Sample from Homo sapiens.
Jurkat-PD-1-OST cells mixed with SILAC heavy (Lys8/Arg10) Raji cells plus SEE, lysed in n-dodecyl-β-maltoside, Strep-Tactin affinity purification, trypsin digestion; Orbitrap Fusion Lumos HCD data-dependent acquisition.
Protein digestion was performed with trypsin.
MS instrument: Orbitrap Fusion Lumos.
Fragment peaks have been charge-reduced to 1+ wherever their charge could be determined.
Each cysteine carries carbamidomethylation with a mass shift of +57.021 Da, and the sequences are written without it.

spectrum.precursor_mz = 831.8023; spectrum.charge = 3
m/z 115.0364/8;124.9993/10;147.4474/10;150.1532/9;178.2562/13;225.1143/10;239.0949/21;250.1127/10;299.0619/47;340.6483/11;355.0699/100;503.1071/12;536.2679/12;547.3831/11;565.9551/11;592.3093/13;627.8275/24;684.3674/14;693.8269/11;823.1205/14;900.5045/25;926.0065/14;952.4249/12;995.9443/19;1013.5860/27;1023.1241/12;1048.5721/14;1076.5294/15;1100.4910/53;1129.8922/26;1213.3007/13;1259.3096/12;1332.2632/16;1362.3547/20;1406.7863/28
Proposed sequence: AALSSQQQQQLALLLQQFQTLK[+8.0142] (confidence 60%)
Measured neutral mass: 2492.385 Da
Annotated peaks:
m/z 900.5045: y7
m/z 1013.5860: y8